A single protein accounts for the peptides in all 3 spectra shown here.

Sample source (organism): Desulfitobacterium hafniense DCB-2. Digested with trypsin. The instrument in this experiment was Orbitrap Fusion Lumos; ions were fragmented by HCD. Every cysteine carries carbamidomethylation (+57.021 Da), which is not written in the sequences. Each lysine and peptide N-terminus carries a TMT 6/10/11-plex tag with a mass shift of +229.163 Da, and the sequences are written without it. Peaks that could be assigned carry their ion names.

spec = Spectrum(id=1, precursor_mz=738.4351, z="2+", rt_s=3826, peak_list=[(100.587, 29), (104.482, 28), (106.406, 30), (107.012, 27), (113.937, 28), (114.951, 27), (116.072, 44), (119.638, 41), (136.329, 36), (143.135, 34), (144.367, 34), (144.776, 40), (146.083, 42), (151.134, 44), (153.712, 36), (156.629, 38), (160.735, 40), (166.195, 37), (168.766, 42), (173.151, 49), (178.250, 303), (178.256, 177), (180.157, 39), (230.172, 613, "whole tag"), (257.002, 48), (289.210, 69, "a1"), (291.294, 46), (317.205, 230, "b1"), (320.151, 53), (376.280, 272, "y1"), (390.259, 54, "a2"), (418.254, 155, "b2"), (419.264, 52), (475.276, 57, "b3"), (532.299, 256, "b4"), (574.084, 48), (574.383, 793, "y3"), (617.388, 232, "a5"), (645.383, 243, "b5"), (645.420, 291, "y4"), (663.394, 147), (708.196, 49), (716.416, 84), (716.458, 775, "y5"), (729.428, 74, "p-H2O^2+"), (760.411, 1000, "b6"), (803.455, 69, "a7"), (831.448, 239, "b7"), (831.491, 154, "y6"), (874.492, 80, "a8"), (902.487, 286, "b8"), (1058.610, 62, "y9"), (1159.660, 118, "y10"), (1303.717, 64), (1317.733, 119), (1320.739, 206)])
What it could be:
1. STGGLN(+0.98)AAPTK (99%)

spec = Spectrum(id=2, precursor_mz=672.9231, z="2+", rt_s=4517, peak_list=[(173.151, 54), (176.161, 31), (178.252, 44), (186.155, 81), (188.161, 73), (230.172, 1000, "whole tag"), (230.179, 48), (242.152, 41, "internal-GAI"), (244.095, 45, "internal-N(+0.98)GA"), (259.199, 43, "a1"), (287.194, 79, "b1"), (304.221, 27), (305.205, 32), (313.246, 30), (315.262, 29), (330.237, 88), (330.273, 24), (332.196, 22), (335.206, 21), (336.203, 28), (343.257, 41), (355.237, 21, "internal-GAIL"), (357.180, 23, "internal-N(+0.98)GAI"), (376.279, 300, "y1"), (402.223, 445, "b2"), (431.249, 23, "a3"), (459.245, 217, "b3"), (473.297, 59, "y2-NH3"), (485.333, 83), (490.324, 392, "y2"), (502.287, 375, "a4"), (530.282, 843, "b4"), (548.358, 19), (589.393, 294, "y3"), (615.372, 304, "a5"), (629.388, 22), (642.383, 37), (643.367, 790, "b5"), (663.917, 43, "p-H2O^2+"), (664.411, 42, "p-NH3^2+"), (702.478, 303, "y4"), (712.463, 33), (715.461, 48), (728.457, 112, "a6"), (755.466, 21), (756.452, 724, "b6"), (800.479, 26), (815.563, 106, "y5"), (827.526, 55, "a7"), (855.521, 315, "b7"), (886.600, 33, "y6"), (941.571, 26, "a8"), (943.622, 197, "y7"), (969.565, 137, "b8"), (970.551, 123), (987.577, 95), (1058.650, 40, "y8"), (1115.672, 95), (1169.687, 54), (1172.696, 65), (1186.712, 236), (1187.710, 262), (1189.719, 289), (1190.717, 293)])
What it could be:
1. GN(+0.98)GAILVNK (99%)

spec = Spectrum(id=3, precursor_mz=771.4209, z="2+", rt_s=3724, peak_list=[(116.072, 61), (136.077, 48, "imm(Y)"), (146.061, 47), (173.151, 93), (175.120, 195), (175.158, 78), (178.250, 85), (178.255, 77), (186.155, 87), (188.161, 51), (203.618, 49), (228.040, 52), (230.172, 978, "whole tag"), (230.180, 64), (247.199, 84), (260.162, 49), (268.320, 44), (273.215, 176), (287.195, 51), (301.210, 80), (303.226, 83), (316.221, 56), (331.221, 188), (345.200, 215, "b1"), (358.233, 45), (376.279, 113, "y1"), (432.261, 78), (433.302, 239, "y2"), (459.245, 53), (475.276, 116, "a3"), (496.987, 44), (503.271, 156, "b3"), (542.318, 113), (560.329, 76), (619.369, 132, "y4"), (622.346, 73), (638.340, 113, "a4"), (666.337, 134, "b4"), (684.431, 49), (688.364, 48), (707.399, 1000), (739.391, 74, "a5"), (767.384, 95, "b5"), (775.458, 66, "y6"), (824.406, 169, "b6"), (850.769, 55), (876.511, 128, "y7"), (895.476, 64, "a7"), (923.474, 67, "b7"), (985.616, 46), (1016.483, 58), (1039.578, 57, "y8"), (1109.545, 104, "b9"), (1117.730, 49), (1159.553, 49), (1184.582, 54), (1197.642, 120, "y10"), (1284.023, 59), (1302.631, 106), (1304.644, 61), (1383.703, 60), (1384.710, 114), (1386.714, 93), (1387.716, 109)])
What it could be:
1. DGTYTGVGQ(+0.98)GK (98%)

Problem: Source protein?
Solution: Urocanate reductase (Dhaf_4309, B8FUP4).

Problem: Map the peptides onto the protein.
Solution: STGGLNAAPTK (85-95), GNGAILVNK (298-306), DGTYTGVGQGK (514-524).

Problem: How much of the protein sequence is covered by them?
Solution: 5%, that is 31 of 598 residues.